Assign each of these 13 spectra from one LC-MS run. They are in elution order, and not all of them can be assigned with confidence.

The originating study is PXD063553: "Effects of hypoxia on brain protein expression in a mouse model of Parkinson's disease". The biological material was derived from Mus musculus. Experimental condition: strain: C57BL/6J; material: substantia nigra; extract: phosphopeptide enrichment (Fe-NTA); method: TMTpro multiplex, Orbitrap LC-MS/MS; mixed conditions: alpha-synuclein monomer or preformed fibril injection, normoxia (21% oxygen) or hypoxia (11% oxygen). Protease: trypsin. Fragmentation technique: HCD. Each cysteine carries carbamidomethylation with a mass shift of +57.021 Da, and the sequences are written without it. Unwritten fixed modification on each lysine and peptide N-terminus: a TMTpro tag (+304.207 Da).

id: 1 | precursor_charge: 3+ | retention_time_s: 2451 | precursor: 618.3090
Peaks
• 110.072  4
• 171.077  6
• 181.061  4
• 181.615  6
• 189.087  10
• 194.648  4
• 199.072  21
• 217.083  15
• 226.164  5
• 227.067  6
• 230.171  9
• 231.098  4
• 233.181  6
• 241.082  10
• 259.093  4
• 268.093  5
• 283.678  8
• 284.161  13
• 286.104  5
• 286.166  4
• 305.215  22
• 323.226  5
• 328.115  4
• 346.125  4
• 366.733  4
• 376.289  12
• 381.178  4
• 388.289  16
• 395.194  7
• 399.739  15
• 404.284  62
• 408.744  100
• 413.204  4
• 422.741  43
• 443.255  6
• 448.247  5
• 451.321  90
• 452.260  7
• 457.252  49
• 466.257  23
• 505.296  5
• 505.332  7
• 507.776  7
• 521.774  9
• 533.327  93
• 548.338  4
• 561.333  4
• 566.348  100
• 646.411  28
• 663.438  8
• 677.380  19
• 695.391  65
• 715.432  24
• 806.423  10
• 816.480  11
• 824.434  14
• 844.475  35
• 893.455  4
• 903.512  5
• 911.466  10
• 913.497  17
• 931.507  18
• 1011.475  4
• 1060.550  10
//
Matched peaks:
int. ES-CO 189.087
int. ES-H2O 199.072
int. ES 217.083
y1++ 226.164
int. EE-CO 231.098
int. EE-H2O 241.082
int. EE 259.093
y2++ 283.678
cleaved tag 305.215
int. ESE-H2O 328.115
int. ESE 346.125
a1+ 376.289
b1+ 404.284
y1+ 451.321
a2+ 505.332
b2+ 533.327
y2-H2O+ 548.338
y2+ 566.348
b3+ 646.411
y3-H2O+ 677.380
y3+ 695.391
b4-H3PO4+ 715.432
y4-H2O+ 806.423
y4+ 824.434
b5-H3PO4+ 844.475
y5-H2O+ 893.455
y5+ 911.466
b6-H3PO4+ 931.507
b6-H2O+ 1011.475
b7-H3PO4+ 1060.550
Proposed sequence: VELS(ph)ESEEDK
How sure: high, 99%
Mass error: +2.8 ppm

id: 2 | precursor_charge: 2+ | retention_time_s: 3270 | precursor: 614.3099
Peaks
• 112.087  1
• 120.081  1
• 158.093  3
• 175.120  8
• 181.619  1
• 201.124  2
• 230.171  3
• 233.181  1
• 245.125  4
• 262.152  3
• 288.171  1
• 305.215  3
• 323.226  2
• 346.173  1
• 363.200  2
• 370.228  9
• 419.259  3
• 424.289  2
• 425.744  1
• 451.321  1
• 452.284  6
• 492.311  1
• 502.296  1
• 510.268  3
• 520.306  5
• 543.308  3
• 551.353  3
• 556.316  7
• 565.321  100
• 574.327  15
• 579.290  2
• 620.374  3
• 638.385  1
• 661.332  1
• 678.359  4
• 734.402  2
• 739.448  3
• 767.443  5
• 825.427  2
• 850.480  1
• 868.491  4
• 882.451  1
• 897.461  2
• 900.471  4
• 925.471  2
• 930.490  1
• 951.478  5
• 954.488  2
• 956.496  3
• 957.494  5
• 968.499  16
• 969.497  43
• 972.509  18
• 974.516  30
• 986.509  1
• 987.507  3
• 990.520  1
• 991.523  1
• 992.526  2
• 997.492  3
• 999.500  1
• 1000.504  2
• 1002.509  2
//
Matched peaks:
imm(R-NH3) 112.087
imm(F) 120.081
y1-NH3+ 158.093
y1+ 175.120
y2-NH3+ 245.125
y2+ 262.152
cleaved tag 305.215
y3-NH3+ 346.173
y3+ 363.200
a1+ 424.289
b1+ 452.284
y4+ 510.268
b2+ 551.353
prec-H3PO4++ 565.321
y5-H3PO4+ 579.290
b3-H3PO4+ 620.374
y6-H3PO4+ 678.359
b4-H3PO4+ 767.443
b5-H3PO4+ 868.491
Proposed sequence: FVS(ph)FTSR
How sure: fairly high, 95%
Mass error: +2.5 ppm

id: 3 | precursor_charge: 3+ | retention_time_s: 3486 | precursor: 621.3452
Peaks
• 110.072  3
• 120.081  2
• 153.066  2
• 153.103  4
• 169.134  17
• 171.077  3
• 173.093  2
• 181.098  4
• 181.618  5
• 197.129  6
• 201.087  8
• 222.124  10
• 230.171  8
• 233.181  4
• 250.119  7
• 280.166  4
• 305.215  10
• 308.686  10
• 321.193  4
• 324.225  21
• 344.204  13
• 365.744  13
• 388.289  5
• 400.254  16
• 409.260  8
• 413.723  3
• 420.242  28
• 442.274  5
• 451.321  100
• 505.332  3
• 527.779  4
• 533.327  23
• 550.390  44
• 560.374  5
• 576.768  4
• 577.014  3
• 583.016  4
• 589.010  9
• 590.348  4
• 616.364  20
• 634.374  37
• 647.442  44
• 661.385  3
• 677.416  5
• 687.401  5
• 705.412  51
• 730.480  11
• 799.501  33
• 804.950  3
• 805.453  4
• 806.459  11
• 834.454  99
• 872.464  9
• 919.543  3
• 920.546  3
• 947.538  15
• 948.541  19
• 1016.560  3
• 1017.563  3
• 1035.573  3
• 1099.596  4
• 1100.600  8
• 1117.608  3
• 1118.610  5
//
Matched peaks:
int. PV-CO 169.134
int. TA 173.093
int. PV 197.129
int. AE 201.087
cleaved tag 305.215
y3++ 324.225
y4-H3PO4++ 365.744
y5-H3PO4++ 409.260
b1+ 420.242
y1+ 451.321
a2+ 505.332
b2+ 533.327
y2+ 550.390
b3-H2O+ 616.364
b3+ 634.374
y3+ 647.442
a4+ 677.416
b4-H2O+ 687.401
b4+ 705.412
y4-H3PO4+ 730.480
a5+ 806.459
b5+ 834.454
a6+ 919.543
a6+ iso1 920.546
b6+ 947.538
b7-H2O+ 1016.560
b7-H2O+ iso1 1017.563
b8-H3PO4+ 1117.608
Proposed sequence: DITAELST(ph)PVK
How sure: fairly high, 95%
Mass error: +2.3 ppm

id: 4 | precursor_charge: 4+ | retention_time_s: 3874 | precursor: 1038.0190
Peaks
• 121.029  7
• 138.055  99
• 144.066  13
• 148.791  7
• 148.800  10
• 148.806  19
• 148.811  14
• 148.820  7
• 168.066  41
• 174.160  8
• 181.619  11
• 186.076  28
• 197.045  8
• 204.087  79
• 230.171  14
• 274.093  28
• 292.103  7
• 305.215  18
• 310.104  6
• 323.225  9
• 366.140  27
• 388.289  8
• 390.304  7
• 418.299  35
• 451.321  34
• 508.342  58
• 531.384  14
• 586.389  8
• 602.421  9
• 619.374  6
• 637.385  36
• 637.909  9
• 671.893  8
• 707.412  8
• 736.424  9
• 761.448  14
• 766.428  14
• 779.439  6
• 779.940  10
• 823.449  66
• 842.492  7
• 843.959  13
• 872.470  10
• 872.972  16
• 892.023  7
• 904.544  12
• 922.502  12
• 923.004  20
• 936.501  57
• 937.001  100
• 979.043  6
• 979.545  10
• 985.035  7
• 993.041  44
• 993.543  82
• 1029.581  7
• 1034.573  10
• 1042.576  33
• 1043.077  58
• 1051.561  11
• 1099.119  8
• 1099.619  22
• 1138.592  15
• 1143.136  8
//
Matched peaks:
cleaved tag 305.215
a1+ 390.304
b1+ 418.299
y1+ 451.321
y2+ 508.342
b2+ 531.384
b3+ 602.421
y3-H2O+ 619.374
y3+ 637.385
b10++ 671.893
b11++ 707.412
y4+ 766.428
b13++ 779.439
b13++ iso1 779.940
y5+ 823.449
b14++ 843.959
b15++ 872.470
b15++ iso1 872.972
b16++ 936.501
b16++ iso1 937.001
b17++ 993.041
b17++ iso1 993.543
b18++ 1042.576
b18++ iso1 1043.077
y7+ 1051.561
b19++ 1099.119
y8+ 1138.592
Proposed sequence: LIAASSRPNQAGSEGQLVLSSSQS(ph)EESDLGEEGK
How sure: very low, 30%
Close rivals: LIAASSRPNQAGSEGQLVLSSS(ph)QSEESDLGEEGK (very low, 25%); LIAASSRPNQAGSEGQLVLSS(ph)SQSEESDLGEEGK (very low, 25%); LIAASSRPNQAGSEGQLVLS(ph)SSQSEESDLGEEGK (very low, 15%)
The site of the modification is ambiguous.

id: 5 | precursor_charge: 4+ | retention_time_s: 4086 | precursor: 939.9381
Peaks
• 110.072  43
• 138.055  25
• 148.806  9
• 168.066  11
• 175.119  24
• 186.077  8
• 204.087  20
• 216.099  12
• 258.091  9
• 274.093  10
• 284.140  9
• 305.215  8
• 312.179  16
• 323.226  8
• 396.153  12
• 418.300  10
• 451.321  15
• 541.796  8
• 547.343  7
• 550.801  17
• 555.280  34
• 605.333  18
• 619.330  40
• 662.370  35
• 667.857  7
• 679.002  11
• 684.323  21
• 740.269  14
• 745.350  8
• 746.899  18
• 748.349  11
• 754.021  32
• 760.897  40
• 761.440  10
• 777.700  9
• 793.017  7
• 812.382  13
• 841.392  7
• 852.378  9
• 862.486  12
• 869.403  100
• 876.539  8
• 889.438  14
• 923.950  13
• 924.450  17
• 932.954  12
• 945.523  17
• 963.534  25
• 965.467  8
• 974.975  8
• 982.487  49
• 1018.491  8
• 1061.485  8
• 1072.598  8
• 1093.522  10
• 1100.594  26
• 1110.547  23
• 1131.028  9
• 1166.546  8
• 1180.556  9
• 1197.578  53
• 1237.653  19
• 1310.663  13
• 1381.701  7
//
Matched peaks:
imm(H) 110.072
y1+ 175.119
int. SQ 216.099
int. PC 258.091
int. PW 284.140
cleaved tag 305.215
y2+ 312.179
b1+ 418.300
b7-H2O++ 541.796
b2+ 547.343
b7++ 550.801
y4+ 555.280
b8++ 619.330
b3+ 662.370
b9++ 667.857
y5+ 684.323
b10++ 760.897
b4+ 761.440
y6+ 812.382
y7-NH3+ 852.378
b5+ 862.486
y7+ 869.403
b12++ 889.438
b13-H2O++ 923.950
b13-H2O++ iso1 924.450
b13++ 932.954
b6-H2O+ 945.523
b6+ 963.534
y8-NH3+ 965.467
y8+ 982.487
a7+ 1072.598
y9-NH3+ 1093.522
b7+ 1100.594
y9+ 1110.547
y10-NH3+ 1180.556
y10+ 1197.578
b8+ 1237.653
y11+ 1310.663
y12+ 1381.701
Proposed sequence: LEDVTTHHPWPCSTS(ph)QDALSQLGQEGWHR
How sure: low, 45%
Close rivals: LEDVTTHHPWPCS(ph)TSQDALSQLGQEGWHR (low, 40%); LEDVTTHHPWPCST(ph)SQDALSQLGQEGWHR (very low, 15%)
The site of the modification is ambiguous.

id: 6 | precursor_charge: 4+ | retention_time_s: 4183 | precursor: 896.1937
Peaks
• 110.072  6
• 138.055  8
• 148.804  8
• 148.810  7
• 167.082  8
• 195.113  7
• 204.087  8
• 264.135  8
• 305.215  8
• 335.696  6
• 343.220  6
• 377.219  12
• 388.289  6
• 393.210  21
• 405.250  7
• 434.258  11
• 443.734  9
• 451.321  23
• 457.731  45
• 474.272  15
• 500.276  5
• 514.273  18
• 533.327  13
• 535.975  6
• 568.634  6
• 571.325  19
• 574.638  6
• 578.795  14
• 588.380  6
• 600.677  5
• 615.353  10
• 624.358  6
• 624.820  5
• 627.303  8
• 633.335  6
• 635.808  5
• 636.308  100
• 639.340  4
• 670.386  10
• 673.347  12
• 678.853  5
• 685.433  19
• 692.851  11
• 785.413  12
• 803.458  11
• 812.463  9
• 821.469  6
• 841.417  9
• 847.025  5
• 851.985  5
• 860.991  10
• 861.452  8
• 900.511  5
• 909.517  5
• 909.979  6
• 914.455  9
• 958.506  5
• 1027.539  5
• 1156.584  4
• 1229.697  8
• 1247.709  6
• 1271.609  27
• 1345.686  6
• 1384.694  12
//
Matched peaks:
imm(H) 110.072
int. PP 195.113
cleaved tag 305.215
b3++ 335.696
y3++ 343.220
b4++ 393.210
int. PPPL 405.250
b1+ 434.258
y1+ 451.321
b5++ 457.731
b6++ 514.273
b2+ 533.327
b7++ 578.795
y2+ 588.380
y9-H3PO4++ 624.358
y8++ 624.820
b8-H2O++ 627.303
b8++ 636.308
b3+ 670.386
y9++ 673.347
y3+ 685.433
b9++ 692.851
b4+ 785.413
y13-H3PO4++ 861.452
y14-H3PO4++ 909.979
b5+ 914.455
y15-H3PO4++ 958.506
b6+ 1027.539
b7+ 1156.584
y9-H3PO4+ 1247.709
b8+ 1271.609
y9+ 1345.686
b9+ 1384.694
Proposed sequence: EVHDELEDLPSPPPPLS(ph)PPPTTS(ph)PHK
How sure: medium, 75%
Close rivals: EVHDELEDLPSPPPPLS(ph)PPPT(ph)TSPHK (very low, 10%); EVHDELEDLPSPPPPLS(ph)PPPTT(ph)SPHK (very low, 10%)
The site of the modification is ambiguous.

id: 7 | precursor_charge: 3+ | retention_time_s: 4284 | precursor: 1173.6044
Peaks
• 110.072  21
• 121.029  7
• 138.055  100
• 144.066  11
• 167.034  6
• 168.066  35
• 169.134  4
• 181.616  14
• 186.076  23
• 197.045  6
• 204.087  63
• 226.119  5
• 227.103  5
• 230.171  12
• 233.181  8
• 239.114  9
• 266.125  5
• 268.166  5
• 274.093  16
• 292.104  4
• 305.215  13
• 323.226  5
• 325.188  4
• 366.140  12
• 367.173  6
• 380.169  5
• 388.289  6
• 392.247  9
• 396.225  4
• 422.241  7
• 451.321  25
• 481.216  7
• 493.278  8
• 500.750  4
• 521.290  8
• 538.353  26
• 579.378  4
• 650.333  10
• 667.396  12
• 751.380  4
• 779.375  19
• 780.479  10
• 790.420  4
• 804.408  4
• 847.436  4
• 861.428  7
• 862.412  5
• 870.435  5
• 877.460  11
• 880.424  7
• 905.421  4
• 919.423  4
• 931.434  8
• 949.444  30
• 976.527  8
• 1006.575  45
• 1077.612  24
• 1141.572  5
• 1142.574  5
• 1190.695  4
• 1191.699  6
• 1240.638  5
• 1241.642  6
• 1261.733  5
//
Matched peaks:
imm(H) 110.072
int. PAG 226.119
int. PVA 268.166
cleaved tag 305.215
int. AGPV 325.188
int. THQ 367.173
int. HQN 380.169
b1+ 392.247
int. PAGPV 422.241
y1+ 451.321
int. THQN 481.216
int. PAGPVA 493.278
b2+ 521.290
y2+ 538.353
b3+ 650.333
y3+ 667.396
a4+ 751.380
b4+ 779.375
y4+ 780.479
b5-H2O+ 862.412
b5+ 880.424
b6-H3PO4+ 949.444
y6+ 1006.575
y7+ 1077.612
y8+ 1190.695
y8+ iso1 1191.699
y9+ 1261.733
Proposed sequence: SEEETS(ph)PLVTHQNPAGPVAIAPELESK
How sure: fairly high, 95%
Mass error: +2.1 ppm

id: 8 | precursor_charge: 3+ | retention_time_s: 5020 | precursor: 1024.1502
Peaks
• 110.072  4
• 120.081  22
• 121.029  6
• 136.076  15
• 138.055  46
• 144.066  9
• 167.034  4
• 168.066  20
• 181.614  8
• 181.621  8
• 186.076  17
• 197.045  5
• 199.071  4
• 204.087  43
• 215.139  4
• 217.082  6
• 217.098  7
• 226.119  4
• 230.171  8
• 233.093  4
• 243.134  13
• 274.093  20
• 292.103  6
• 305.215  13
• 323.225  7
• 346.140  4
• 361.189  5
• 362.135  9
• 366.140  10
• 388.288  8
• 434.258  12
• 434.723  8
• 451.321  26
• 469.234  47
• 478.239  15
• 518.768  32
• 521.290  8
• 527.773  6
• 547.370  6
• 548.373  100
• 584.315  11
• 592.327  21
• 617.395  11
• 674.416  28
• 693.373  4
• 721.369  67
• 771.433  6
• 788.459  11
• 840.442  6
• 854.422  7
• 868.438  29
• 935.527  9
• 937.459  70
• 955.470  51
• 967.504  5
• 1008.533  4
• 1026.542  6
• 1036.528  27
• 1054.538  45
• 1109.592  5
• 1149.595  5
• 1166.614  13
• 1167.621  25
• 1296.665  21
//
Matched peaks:
imm(F) 120.081
imm(Y) 136.076
int. SE-H2O 199.071
int. LE-CO 215.139
int. SE 217.082
int. LE 243.134
cleaved tag 305.215
b1+ 434.258
y1+ 451.321
b2+ 521.290
y2+ 548.373
b3+ 592.327
y3-H3PO4+ 617.395
y4-H3PO4+ 674.416
a4+ 693.373
b4+ 721.369
y5-H3PO4+ 788.459
a5+ 840.442
b5+ 868.438
y6-H3PO4+ 935.527
b6-H2O+ 937.459
b6+ 955.470
a7+ 1026.542
b7-H2O+ 1036.528
b7+ 1054.538
y8-H3PO4+ 1109.592
y9-H3PO4+ 1166.614
b8+ 1167.621
b9+ 1296.665
Proposed sequence: ESAEFSVLEYSEMGSSFNGS(ph)PK
How sure: high, 99%
Mass error: +3.7 ppm

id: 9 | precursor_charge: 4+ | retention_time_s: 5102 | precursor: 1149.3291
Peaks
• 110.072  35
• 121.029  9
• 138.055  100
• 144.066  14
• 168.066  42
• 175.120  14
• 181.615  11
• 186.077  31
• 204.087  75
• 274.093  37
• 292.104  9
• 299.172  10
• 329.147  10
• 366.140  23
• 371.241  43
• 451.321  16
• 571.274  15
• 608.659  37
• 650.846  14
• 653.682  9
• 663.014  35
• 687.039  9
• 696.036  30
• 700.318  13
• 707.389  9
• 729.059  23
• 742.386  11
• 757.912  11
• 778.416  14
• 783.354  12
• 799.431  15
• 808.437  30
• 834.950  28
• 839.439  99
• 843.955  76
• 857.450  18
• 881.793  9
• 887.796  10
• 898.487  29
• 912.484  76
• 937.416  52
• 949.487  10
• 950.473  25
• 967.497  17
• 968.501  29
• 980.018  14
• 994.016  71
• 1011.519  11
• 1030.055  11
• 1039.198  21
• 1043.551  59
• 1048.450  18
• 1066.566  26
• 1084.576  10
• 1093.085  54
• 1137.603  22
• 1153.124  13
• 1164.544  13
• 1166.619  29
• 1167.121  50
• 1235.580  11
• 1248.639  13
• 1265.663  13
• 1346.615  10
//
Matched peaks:
imm(H) 110.072
y1+ 175.120
int. VQA 299.172
int. PSGS 329.147
y3+ 371.241
int. PSGSLE 571.274
b13+++ 608.659
b8++ 650.846
b14+++ 663.014
b15+++ 696.036
b9++ 707.389
b16+++ 729.059
y7-H3PO4+ 742.386
b10++ 757.912
b11-H2O++ 799.431
b11++ 808.437
b12-H2O++ 834.950
b19+++ 839.439
b12++ 843.955
b13++ 912.484
y8+ 937.416
y9-H3PO4+ 967.497
b14++ 994.016
b15++ 1043.551
y9-NH3+ 1048.450
y10-H3PO4+ 1066.566
b16-NH3++ 1084.576
b16++ 1093.085
y11-H3PO4+ 1137.603
y10+ 1164.544
b17++ 1166.619
b17++ iso1 1167.121
y11+ 1235.580
y12-H3PO4+ 1265.663
y12-NH3+ 1346.615
Proposed sequence: ENQREPLELTTAHYVVFPSGSLEETVQAVQPSSQS(ph)PVR
How sure: medium, 75%
Close rivals: ENQREPLELTTAHYVVFPSGSLEETVQAVQPSS(ph)QSPVR (very low, 15%); ENQREPLELTTAHYVVFPSGSLEETVQAVQPS(ph)SQSPVR (very low, 10%)
The site of the modification is ambiguous.

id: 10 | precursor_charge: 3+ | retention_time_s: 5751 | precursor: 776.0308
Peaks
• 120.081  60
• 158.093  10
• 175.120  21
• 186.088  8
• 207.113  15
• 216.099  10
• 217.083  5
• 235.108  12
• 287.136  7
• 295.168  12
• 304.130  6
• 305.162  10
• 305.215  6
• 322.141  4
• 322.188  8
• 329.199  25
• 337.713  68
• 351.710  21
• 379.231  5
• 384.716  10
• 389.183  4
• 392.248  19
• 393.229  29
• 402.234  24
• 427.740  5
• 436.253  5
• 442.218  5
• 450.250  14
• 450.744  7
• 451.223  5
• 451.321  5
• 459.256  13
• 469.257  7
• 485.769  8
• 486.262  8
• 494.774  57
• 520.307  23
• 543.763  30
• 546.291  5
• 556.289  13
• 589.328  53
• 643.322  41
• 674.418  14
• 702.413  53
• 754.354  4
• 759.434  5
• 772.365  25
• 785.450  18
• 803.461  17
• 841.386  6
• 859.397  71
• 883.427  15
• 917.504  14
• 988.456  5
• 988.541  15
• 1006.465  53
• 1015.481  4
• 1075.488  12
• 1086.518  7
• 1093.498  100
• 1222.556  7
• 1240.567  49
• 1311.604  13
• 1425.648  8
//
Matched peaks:
imm(F) 120.081
y1-NH3+ 158.093
y1+ 175.120
int. NA 186.088
int. FS-CO 207.113
int. TN 216.099
int. SE 217.083
int. FS 235.108
int. TNA 287.136
int. SFS-H2O 304.130
y2-NH3+ 305.162
cleaved tag 305.215
int. SFS 322.141
y2+ 322.188
b1+ 392.248
y3+ 469.257
b2+ 520.307
y4+ 556.289
b3-H3PO4+ 589.328
y5+ 643.322
b4-H3PO4+ 702.413
y6-H2O+ 754.354
y6+ 772.365
b5-H3PO4+ 803.461
y7-H2O+ 841.386
y7+ 859.397
b5-H2O+ 883.427
b6-H3PO4+ 917.504
y8-H2O+ 988.456
b7-H3PO4+ 988.541
y8+ 1006.465
b6+ 1015.481
y9-H2O+ 1075.488
b7+ 1086.518
y9+ 1093.498
y10-H2O+ 1222.556
y10+ 1240.567
y11+ 1311.604
y12+ 1425.648
Proposed sequence: SQS(ph)LTNAFSFSESSFFR
How sure: high, 99%
Mass error: +2.9 ppm

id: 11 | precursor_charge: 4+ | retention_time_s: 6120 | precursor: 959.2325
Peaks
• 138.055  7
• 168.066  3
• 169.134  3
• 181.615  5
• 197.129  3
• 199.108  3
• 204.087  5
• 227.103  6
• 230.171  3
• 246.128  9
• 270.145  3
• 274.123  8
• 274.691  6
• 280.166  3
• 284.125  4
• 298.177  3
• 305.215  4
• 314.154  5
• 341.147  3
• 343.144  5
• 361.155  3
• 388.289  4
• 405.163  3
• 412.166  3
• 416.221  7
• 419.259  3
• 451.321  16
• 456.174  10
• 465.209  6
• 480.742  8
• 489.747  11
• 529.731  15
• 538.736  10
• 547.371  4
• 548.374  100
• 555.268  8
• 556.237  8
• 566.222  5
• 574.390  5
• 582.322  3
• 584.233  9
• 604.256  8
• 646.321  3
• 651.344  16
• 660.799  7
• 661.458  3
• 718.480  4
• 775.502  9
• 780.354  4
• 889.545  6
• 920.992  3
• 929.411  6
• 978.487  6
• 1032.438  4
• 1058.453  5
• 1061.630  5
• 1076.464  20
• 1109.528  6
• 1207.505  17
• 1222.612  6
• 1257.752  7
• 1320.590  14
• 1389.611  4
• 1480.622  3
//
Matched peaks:
int. PV-CO 169.134
int. PV 197.129
int. PT 199.108
int. PE 227.103
int. IC-CO 246.128
int. IC 274.123
y2++ 274.691
int. PVT-H2O 280.166
int. PEG 284.125
int. PVT 298.177
cleaved tag 305.215
int. PEGG 341.147
int. CIS-H2O 343.144
int. CIS 361.155
int. MIC 405.163
b1+ 419.259
y1+ 451.321
int. PEGGD 456.174
y2+ 548.374
b2+ 582.322
b3-H3PO4+ 651.344
y3+ 661.458
y4+ 718.480
y5+ 775.502
y6+ 889.545
y17++ 920.992
b5-H2O+ 929.411
b6-H3PO4+ 978.487
b6-H2O+ 1058.453
y8+ 1061.630
b6+ 1076.464
b7-H3PO4+ 1109.528
b7+ 1207.505
b8-H3PO4+ 1222.612
y10+ 1257.752
b8+ 1320.590
b9+ 1480.622
Proposed sequence: NYS(ph)PTEMICISSLLPEGGDGAPVTANGGLPK
How sure: high, 99%
Mass error: +2.5 ppm

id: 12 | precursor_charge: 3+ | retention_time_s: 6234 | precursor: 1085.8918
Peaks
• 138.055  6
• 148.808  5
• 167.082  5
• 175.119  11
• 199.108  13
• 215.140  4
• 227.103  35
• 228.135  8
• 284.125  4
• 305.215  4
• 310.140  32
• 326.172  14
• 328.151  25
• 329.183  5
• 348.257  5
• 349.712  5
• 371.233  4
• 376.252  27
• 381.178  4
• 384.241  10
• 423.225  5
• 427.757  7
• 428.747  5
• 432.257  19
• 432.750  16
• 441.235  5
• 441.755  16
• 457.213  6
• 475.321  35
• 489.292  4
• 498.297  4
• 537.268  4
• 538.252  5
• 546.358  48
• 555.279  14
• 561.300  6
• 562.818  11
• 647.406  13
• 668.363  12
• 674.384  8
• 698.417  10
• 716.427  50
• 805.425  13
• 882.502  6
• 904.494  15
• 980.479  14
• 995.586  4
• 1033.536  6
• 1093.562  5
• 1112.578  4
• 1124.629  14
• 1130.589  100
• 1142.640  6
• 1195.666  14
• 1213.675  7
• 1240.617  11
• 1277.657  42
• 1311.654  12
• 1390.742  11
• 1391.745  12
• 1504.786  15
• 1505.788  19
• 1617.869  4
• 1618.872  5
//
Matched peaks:
y1+ 175.119
int. PE-CO 199.108
int. TL 215.140
int. PE 227.103
int. LN 228.135
cleaved tag 305.215
int. PET-H2O 310.140
int. PEV 326.172
int. PET 328.151
y6-NH3++ 329.183
a1+ 348.257
b1+ 376.252
y4+ 432.257
int. PETL 441.235
int. PEVM 457.213
b2+ 475.321
b3+ 546.358
int. PETLN 555.279
y5+ 561.300
b4+ 647.406
int. PETLNL 668.363
y6+ 674.384
b5-H3PO4+ 716.427
y7+ 805.425
y8+ 904.494
b7-H2O+ 980.479
y9+ 1033.536
b8-H2O+ 1093.562
y10-H2O+ 1112.578
y10+ 1130.589
b9-H3PO4+ 1142.640
b10-H3PO4+ 1213.675
b9+ 1240.617
y11+ 1277.657
b10+ 1311.654
y12+ 1390.742
y12+ iso1 1391.745
y13+ 1504.786
y13+ iso1 1505.788
y14+ 1617.869
y14+ iso1 1618.872
Proposed sequence: AVATS(ph)PSLEAPETLNLFPEVMLESGLR
How sure: high, 99%
Mass error: +2.0 ppm

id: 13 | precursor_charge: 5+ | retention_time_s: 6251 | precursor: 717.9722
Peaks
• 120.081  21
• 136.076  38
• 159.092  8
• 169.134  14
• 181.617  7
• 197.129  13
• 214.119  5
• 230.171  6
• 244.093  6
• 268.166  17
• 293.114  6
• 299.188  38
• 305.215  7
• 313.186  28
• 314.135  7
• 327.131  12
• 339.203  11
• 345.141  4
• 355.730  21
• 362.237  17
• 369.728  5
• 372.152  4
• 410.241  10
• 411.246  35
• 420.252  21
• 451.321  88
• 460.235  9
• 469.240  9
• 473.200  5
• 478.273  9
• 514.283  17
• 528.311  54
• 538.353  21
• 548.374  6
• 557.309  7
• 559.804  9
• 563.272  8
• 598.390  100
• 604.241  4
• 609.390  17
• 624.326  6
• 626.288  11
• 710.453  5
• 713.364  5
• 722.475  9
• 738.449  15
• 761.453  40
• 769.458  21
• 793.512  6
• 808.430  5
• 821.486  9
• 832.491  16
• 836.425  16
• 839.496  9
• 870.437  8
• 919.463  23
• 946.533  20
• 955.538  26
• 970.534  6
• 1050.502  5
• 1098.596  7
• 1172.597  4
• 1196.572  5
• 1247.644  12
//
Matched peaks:
imm(F) 120.081
imm(Y) 136.076
int. PV-CO 169.134
int. PV 197.129
int. VN 214.119
int. QD 244.093
int. PVA 268.166
cleaved tag 305.215
int. VAAA 313.186
int. QDT-H2O 327.131
int. PVAA 339.203
int. QDT 345.141
b1+ 362.237
int. GAQD 372.152
int. PVAAA 410.241
y1+ 451.321
b3-H3PO4+ 528.311
int. PVAAAF 557.309
y2+ 598.390
b3+ 626.288
b5-H3PO4+ 738.449
y3+ 761.453
a5+ 808.430
y4+ 832.491
b5+ 836.425
b6-H3PO4+ 839.496
b6-H2O+ 919.463
y5+ 946.533
b7-H3PO4+ 970.534
b7-H2O+ 1050.502
b9-H3PO4+ 1098.596
b9+ 1196.572
Proposed sequence: GPS(ph)PLTMGAQDTLPVAAAFTETVNAYFK
How sure: fairly high, 90%
Mass error: +3.4 ppm